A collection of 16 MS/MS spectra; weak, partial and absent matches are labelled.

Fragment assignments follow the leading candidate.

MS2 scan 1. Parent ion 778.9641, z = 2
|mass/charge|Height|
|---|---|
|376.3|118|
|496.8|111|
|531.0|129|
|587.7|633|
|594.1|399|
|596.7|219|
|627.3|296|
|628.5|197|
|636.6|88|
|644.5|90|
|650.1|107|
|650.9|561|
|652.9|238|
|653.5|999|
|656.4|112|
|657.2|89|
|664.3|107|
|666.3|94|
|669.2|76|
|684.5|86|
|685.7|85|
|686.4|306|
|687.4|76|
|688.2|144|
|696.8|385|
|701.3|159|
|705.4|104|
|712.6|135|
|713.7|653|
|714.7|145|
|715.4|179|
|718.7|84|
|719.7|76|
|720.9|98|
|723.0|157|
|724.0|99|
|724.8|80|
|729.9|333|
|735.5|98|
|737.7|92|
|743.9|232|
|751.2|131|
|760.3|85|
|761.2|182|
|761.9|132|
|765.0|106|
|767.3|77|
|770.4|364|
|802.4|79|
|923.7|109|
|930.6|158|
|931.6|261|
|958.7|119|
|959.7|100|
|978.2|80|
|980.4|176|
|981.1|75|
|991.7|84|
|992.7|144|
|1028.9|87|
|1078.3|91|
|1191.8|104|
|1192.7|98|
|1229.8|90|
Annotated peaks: 930.6: y9, 627.3: b4, 991.7: b8, 1191.8: b10 +SL, 770.4: precursor-18^2, 1192.7: b10 M+1
First choice: [+229.1629]-VLNAPPGISLISF
Conf.: more likely than not
Measured neutral mass: 1555.914 Da

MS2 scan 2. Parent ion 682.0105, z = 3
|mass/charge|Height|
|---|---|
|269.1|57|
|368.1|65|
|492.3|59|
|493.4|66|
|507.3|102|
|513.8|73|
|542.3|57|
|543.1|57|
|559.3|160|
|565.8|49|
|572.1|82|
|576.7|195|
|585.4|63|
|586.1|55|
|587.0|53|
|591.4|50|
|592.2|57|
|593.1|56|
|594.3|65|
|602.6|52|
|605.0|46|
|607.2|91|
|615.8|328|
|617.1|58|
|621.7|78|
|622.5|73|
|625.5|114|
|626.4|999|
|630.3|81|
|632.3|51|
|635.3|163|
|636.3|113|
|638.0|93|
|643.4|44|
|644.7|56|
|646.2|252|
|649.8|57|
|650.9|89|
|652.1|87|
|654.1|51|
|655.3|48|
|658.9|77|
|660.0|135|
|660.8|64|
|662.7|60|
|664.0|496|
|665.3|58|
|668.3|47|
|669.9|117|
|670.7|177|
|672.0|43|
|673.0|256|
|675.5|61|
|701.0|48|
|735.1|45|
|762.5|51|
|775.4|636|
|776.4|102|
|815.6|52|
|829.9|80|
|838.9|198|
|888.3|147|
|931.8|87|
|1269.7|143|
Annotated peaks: 269.1: y2 +SY, 368.1: y3 +V, 775.4: y8, 492.3: b2 +[+229.1629]-DF, 646.2: b4 +PG, 542.3: b9^2, 1269.7: b11 +SV, 635.3: b11^2, 838.9: b16^2, 888.3: b17^2 +V, 931.8: b18^2 +S, 576.7: b10-18^2, 626.4: b11-18^2, 829.9: b16-18^2, 776.4: y8 M+1
First choice: [+229.1629]-DFPGPPGEGSVPGPGVVSY
Conf.: highly likely
Measured neutral mass: 2043.010 Da

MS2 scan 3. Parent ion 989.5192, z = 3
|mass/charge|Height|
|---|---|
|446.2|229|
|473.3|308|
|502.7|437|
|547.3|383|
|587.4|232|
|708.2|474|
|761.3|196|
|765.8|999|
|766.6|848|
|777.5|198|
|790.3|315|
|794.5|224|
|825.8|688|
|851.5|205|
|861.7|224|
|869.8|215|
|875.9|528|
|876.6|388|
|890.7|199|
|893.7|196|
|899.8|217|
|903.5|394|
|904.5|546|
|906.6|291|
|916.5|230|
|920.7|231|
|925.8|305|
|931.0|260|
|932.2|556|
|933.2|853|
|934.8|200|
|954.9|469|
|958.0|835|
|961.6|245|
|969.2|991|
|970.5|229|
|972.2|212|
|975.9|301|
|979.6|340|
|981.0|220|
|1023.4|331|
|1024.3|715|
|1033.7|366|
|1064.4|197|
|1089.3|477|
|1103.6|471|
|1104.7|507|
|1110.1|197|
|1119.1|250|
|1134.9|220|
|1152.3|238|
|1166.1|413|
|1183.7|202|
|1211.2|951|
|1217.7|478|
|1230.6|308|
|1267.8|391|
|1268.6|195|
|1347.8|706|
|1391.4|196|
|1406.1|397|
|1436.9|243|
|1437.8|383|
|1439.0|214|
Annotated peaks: 547.3: y5, 790.3: y7 +QD, 903.5: y8 +L, 1103.6: y10 +SL, 1436.9: y13 +GYL, 925.8: y17^2, 446.2: b5^2, 502.7: b6^2 +L, 794.5: b12^2, 875.9: b13^2 +Y, 975.9: b15^2 +LS, 1089.3: b17^2 +LL, 916.5: y17-18^2, 473.3: a2
First choice: [+229.1629]-RN[+0.9840]DFQLIGIQDGYLSLLQDSGEVR
Conf.: about even
Next best: [+229.1629]-RNDFQ[+0.9840]LIGIQDGYLSLLQDSGEVR (less likely); [+229.1629]-RNDFQLIGIQ[+0.9840]DGYLSLLQDSGEVR (less likely)
Positional isomers that this scan does not fully resolve.
Measured neutral mass: 2965.536 Da

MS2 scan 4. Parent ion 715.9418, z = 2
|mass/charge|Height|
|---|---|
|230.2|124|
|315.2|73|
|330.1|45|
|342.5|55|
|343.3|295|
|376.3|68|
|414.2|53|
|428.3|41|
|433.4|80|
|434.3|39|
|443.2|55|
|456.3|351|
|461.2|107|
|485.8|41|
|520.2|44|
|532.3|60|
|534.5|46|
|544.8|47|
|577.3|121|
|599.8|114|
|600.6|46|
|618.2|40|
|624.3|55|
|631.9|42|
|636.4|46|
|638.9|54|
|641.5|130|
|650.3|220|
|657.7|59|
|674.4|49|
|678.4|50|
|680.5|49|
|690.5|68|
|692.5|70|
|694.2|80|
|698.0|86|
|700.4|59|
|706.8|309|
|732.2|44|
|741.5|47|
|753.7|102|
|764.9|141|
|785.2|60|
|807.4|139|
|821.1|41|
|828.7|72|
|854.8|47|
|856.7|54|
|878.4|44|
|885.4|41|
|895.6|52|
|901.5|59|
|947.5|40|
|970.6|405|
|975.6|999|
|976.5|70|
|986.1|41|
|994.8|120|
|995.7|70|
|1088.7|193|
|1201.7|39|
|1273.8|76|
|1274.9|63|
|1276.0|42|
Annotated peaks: 376.3: y1 +K[+229.1629], 433.4: y2 +G, 577.3: y4 +GS, 690.5: y5 +L, 975.6: y8 +PGM, 1088.7: y9 +L, 544.8: y9^2, 343.3: b1 +[+229.1629]-L, 456.3: b2 +L, 741.5: b5 +PGM, 315.2: a1, 706.8: precursor-18^2, 976.5: y8 M+1
First choice: [+229.1629]-LLPGMLGSGK[+229.1629]
Conf.: almost certain
Measured neutral mass: 1429.869 Da

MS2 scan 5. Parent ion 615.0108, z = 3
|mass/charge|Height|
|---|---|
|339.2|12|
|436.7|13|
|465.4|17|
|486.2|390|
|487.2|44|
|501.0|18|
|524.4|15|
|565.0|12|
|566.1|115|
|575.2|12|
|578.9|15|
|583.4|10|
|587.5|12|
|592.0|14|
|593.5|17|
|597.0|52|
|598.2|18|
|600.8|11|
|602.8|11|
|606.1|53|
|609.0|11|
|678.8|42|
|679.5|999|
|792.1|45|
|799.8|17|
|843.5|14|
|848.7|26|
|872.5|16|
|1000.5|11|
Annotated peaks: 486.2: y4, 679.5: b9^2, 792.1: b11^2 +PQ, 848.7: b12^2 +L, 566.1: b12^3
First choice: [+229.1629]-EVGDELGAK[+229.1629]PQLE
Conf.: highly likely
Measured neutral mass: 1842.011 Da

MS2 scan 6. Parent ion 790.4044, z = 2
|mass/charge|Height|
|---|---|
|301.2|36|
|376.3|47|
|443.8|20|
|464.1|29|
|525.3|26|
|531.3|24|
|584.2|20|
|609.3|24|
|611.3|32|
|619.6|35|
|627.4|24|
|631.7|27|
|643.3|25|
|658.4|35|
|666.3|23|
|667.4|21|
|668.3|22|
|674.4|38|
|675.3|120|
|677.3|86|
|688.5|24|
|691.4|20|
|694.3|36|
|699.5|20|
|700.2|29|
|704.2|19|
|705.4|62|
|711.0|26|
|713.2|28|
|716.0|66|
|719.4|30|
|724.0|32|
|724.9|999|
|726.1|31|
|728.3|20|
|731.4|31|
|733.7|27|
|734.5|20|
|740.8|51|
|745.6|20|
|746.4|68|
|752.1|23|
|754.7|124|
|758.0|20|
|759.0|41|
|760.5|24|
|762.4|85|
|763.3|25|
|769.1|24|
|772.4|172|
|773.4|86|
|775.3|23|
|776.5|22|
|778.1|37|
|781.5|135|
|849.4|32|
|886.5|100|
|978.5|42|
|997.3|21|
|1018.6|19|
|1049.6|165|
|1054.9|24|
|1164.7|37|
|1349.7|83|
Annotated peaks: 531.3: y5, 694.3: y6 +Y, 658.4: b4, 886.5: b6 +DL, 1049.6: b7 +Y, 1164.7: b8 +D, 1349.7: b10 +GQ, 677.3: y6-17, 781.5: precursor-18^2
First choice: [+229.1629]-DLAEDLYDGQVL
Conf.: almost certain
Measured neutral mass: 1578.794 Da

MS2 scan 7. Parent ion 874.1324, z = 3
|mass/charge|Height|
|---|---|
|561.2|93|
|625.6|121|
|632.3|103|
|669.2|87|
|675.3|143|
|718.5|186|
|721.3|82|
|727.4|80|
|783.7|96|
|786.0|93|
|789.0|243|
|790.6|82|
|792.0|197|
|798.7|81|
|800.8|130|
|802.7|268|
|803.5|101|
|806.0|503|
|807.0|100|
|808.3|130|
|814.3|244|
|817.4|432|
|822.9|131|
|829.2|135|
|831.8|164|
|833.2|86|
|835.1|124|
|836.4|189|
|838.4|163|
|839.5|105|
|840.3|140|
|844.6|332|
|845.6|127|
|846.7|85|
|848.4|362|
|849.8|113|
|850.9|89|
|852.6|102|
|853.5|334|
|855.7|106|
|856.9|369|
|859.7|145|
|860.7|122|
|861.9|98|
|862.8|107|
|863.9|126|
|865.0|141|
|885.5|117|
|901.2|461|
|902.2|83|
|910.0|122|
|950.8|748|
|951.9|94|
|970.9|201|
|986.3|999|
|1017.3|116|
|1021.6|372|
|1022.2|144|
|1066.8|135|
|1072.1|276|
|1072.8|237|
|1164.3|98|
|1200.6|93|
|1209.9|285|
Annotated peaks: 721.3: y7, 675.3: b4, 885.5: b6 +PL, 727.4: b12^2, 792.0: b13^2 +E, 901.2: b15^2 +FA, 950.8: b16^2 +V, 986.3: b17^2 +A, 1021.6: b18^2 +A, 1072.1: b19^2 +T, 1209.9: b21^2 +DC[+57.0215], 632.3: y6-18
First choice: [+229.1629]-AQFVPLPVSVSVEFAVAATDC[+57.0215]IA
Conf.: about even
Measured neutral mass: 2619.375 Da

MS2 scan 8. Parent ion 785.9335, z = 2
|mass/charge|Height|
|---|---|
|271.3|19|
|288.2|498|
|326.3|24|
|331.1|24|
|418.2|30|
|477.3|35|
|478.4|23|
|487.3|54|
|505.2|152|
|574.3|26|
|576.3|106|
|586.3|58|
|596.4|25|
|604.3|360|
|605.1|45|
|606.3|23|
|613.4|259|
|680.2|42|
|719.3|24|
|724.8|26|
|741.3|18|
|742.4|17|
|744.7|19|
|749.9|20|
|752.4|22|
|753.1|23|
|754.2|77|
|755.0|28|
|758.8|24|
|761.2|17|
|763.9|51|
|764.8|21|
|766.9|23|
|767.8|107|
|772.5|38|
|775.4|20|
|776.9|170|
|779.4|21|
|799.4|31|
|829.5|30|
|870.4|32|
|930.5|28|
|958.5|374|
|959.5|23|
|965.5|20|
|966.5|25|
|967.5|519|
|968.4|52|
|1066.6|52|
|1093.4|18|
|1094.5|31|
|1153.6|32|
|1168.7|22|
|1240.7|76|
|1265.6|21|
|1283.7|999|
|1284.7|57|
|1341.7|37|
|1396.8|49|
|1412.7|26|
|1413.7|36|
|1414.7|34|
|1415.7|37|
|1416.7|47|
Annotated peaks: 288.2: y2 +IR, 613.4: y5 +PLD, 799.4: y7 +GE, 967.5: y9 +PA, 1066.6: y10 +V, 1153.6: y11 +S, 1240.7: y12 +S, 331.1: b1 +[+229.1629]-T, 418.2: b2 +S, 505.2: b3 +S, 604.3: b4 +V, 772.5: b6 +PA, 829.5: b7 +G, 958.5: b8 +E, 1168.7: b10 +PL, 1283.7: b11 +D, 1396.8: b12 +I, 596.4: y5-17, 487.3: b3-18, 586.3: b4-18, 1265.6: b11-18, 477.3: a3, 576.3: a4, 930.5: a8, 776.9: precursor-18^2, 959.5: b8 M+1, 968.4: y9 M+1, 1284.7: b11 M+1
First choice: [+229.1629]-TSSVPAGEPLDIR
Conf.: almost certain
Measured neutral mass: 1569.852 Da

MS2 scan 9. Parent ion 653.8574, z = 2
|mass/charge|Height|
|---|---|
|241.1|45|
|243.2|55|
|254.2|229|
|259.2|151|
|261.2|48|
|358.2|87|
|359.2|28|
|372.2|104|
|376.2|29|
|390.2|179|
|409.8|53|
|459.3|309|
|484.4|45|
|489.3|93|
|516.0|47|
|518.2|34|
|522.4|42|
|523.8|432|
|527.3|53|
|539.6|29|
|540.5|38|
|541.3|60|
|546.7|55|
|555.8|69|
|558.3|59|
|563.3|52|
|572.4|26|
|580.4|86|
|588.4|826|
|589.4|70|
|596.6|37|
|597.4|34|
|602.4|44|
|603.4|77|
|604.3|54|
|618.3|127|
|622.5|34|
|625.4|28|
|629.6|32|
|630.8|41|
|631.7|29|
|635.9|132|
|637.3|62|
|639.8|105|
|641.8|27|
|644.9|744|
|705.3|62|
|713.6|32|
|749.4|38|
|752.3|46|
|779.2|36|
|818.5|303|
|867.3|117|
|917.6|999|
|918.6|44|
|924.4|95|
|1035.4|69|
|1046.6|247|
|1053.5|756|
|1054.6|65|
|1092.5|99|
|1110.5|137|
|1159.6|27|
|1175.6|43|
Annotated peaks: 261.2: y2 +EL, 390.2: y3 +E, 489.3: y4 +V, 602.4: y5 +L, 749.4: y6 +F, 359.2: b1 +[+229.1629]-E, 558.3: b3 +AQ, 705.3: b4 +F, 818.5: b5 +L, 917.6: b6 +V, 1046.6: b7 +E, 1175.6: b8 +E, 243.2: y2-18, 372.2: y3-18, 541.3: b3-17, 644.9: precursor-18^2, 918.6: b6 M+1
First choice: [+229.1629]-EAQFLVEEL
Conf.: almost certain
Measured neutral mass: 1305.700 Da

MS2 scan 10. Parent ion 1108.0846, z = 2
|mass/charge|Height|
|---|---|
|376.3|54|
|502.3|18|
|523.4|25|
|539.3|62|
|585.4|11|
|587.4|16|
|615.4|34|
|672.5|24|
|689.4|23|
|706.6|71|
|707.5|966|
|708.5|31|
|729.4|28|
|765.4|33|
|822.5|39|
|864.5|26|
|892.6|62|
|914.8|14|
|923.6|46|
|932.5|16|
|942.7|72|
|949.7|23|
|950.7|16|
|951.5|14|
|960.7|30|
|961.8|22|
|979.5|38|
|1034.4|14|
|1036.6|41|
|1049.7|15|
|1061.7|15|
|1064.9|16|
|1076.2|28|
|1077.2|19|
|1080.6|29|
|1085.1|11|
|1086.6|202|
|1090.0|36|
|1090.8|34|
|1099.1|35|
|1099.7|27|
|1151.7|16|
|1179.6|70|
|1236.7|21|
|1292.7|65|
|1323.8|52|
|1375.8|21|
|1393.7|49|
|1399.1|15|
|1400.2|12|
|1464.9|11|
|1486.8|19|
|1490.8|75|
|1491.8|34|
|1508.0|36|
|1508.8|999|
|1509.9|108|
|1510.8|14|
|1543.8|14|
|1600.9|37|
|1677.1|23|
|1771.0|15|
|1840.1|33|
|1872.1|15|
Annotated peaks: 376.3: y1 +K[+229.1629], 539.3: y2 +Y, 707.5: y4 +PA, 822.5: y5 +D, 923.6: y6 +T, 1036.6: y7 +L, 1236.7: y9 +EA, 1323.8: y10 +S, 1600.9: y13 +GGY, 502.3: b3 +[+229.1629]-NTG, 615.4: b4 +L, 672.5: b5 +G, 729.4: b6 +G, 892.6: b7 +Y, 979.5: b8 +S, 1179.6: b10 +EA, 1292.7: b11 +L, 1393.7: b12 +T, 1508.8: b13 +D, 1840.1: b16 +PAY, 689.4: y4-18, 1375.8: b12-18, 1490.8: b13-18, 864.5: a7, 1080.6: a9, 1099.1: precursor-18^2, 708.5: y4 M+1, 1509.9: b13 M+1
First choice: [+229.1629]-NTGLGGYSEALTDPAYK[+229.1629]
Conf.: almost certain
Measured neutral mass: 2214.155 Da

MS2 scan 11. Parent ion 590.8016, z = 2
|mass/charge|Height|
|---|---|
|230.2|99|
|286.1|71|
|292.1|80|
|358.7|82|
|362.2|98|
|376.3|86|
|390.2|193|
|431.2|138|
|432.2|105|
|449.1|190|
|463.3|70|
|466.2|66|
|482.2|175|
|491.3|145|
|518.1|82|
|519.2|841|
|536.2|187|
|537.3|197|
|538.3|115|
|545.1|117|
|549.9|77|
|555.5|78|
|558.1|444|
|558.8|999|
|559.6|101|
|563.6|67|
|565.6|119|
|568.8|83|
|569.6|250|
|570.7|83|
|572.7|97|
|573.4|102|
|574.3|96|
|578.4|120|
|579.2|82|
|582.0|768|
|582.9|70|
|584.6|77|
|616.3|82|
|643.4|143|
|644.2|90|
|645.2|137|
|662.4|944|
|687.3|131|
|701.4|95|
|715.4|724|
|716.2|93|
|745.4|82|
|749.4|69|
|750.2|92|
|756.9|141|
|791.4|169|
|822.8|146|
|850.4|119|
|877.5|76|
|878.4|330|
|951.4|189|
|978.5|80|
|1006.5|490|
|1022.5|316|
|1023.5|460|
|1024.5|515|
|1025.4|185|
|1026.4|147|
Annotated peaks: 466.2: y3 +YQR, 662.4: y5 +PV, 791.4: y6 +E, 390.2: b1 +[+229.1629]-C[+57.0215], 519.2: b2 +E, 616.3: b3 +P, 715.4: b4 +V, 878.4: b5 +Y, 1006.5: b6 +Q, 286.1: y2-17, 362.2: a1, 491.3: a2, 687.3: a4, 850.4: a5, 978.5: a6, 582.0: precursor-18^2, 716.2: b4 M+1
First choice: [+229.1629]-C[+57.0215]EPVYQR
Conf.: almost certain
Measured neutral mass: 1179.589 Da

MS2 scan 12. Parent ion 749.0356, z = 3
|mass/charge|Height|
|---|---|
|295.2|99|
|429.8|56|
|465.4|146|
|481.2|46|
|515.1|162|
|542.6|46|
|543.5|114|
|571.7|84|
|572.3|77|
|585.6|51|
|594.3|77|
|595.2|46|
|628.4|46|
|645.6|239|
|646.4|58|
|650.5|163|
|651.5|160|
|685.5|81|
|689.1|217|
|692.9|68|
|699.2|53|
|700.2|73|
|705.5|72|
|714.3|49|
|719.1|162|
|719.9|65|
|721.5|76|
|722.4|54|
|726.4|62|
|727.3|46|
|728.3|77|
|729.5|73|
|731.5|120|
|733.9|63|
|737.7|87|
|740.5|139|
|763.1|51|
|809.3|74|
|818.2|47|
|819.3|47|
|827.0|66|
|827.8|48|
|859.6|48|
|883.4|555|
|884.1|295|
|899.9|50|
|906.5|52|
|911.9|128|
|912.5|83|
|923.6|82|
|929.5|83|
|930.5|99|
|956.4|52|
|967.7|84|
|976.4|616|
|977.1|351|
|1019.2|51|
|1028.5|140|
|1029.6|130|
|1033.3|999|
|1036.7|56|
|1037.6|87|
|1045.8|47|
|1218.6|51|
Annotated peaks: 295.2: y2 +LY, 481.2: y4 +GE, 594.3: y5 +I, 809.3: y7 +SQ, 956.4: y8 +F, 929.5: b6, 465.4: b6^2, 1028.5: b7 +V, 515.1: b7^2, 571.7: b9^2 +GG, 645.6: b10^2 +F, 719.1: b11^2 +F, 883.4: b14^2 +SQI, 911.9: b15^2 +G, 976.4: b16^2 +E, 912.5: b6-17, 543.5: b8^2 or y9-18^2
First choice: [+229.1629]-QENQEAVGGFFSQIGELY
Conf.: highly likely
Measured neutral mass: 2244.085 Da

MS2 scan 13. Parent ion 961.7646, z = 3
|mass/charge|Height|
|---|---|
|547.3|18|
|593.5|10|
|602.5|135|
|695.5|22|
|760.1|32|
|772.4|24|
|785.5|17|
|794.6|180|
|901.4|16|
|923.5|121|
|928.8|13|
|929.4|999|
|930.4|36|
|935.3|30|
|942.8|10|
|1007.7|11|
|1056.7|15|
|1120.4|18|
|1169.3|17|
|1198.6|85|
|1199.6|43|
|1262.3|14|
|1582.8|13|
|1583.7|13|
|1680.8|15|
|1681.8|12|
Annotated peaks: 772.4: y7, 1198.6: y11, 1680.8: y15, 547.3: b3 +[+229.1629]-DSD, 602.5: b9^2, 695.5: b11^2 +GE, 760.1: b12^2 +E, 1582.8: y15-98, 794.6: b13-98^2, 929.4: precursor-98^3, 1199.6: y11 M+1, 1583.7: y15-98 M+1, 1681.8: y15 M+1
First choice: [+229.1629]-DSDRVAQSDGEES[+79.9663]PAEEGQLLGER
Conf.: highly likely
Measured neutral mass: 2882.272 Da

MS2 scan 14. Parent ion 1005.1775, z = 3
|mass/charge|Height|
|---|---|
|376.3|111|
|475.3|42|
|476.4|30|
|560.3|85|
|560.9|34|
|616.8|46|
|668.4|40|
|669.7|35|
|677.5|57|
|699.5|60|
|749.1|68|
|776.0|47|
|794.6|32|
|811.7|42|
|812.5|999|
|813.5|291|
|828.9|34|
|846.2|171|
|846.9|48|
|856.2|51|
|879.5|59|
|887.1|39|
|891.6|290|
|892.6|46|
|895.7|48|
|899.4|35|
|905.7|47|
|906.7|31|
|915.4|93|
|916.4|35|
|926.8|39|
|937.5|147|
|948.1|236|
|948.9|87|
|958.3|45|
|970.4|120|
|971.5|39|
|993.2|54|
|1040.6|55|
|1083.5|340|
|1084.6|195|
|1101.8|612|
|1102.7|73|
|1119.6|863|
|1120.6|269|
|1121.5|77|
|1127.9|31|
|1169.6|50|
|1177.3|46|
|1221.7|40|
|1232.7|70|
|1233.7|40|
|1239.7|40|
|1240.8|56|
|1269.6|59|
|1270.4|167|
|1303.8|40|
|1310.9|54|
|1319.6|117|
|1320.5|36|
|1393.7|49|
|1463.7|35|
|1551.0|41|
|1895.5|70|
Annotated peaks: 677.5: y3 +DK[+229.1629]W, 1119.6: y7, 560.3: y7^2, 1232.7: y8 +L, 616.8: y8^2, 1303.8: y9 +A, 1463.7: y10 +C[+57.0215], 811.7: y12^2 +SA, 1101.8: y17^2, 699.5: b5, 812.5: b6 +L, 1551.0: b13, 776.0: b13^2, 856.2: b14^2 +C[+57.0215], 948.1: b16^2 +AL, 794.6: b6-18, 813.5: b6 M+1, 1120.6: y7 M+1, 1233.7: y8 M+1
First choice: [+229.1629]-AIVDALPPPC[+57.0215]ESAC[+57.0215]ALPMDVDK[+229.1629]W
Conf.: highly likely
Measured neutral mass: 3012.511 Da

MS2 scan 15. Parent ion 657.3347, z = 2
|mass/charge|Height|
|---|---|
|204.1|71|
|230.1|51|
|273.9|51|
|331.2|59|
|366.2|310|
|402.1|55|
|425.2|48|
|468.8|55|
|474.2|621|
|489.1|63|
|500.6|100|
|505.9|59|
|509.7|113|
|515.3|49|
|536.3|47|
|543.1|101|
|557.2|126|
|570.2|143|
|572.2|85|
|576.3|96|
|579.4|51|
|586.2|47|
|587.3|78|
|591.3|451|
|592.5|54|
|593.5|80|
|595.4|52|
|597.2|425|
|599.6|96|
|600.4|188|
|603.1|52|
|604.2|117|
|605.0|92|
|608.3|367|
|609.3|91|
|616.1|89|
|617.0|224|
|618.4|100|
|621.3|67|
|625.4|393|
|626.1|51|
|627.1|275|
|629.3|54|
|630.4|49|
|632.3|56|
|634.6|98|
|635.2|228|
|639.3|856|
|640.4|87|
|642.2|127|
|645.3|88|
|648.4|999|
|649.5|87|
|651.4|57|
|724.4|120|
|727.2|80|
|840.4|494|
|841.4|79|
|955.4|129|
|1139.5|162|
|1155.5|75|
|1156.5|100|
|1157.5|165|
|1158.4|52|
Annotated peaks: 489.1: y4, 727.2: y6 +HT, 840.4: y7 +I, 955.4: y8 +D, 474.2: b2 +[+229.1629]-ED, 587.3: b3 +I, 724.4: b4 +H, 1139.5: b8, 572.2: y5-18, 331.2: a1, 648.4: precursor-18^2, 841.4: y7 M+1
First choice: [+229.1629]-EDIHTANER
Conf.: almost certain
Measured neutral mass: 1312.655 Da

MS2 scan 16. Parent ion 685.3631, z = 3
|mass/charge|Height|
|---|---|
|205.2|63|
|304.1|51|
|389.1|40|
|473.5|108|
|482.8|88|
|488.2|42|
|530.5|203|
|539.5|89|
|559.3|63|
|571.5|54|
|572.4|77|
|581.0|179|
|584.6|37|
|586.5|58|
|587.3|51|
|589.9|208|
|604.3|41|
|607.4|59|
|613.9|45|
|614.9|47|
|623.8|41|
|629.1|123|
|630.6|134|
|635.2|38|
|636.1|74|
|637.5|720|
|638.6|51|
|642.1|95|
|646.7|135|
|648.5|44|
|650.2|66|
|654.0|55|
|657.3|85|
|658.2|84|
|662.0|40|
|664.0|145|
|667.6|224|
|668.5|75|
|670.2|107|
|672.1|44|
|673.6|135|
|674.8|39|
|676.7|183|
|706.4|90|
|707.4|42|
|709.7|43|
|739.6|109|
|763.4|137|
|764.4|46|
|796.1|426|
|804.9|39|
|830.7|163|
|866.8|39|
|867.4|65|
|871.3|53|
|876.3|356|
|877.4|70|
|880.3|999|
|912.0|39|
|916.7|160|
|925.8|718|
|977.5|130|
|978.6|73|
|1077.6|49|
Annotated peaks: 205.2: y1 +W, 304.1: y2 +V, 876.3: y7, 977.5: y8 +T, 607.4: b3 +[+229.1629]-TYL, 706.4: b4 +V, 482.8: b7^2 +GNS, 1077.6: b8 +L, 539.5: b8^2, 589.9: b9^2 +T, 646.7: b10^2 +L, 739.6: b12^2 +AD, 796.1: b13^2 +L, 925.8: b15^2 +C[+57.0215]V, 559.3: y4-18, 530.5: b8-18^2, 581.0: b9-18^2, 637.5: b10-18^2, 763.4: y6 or b5, 707.4: b4 M+1, 978.6: y8 M+1
First choice: [+229.1629]-TYLVGNSLTLADLC[+57.0215]VW
Conf.: highly likely
Measured neutral mass: 2053.067 Da

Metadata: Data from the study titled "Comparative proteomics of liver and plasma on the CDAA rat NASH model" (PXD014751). Material from Rattus norvegicus was analysed. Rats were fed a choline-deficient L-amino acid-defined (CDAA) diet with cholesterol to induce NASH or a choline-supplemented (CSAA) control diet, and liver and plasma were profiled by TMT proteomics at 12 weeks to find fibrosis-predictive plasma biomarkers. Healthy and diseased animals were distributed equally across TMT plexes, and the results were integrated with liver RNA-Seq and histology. Conditions of this sample: strain: Han Wistar (RjHan:WI); time: 12 weeks on diet; diet: CDAA and CSAA animals mixed in one TMT plex. Digest: trypsin. How were the spectra acquired? On Orbitrap Fusion Lumos, using CID. The fragment scans are low resolution (about ±0.5 m/z).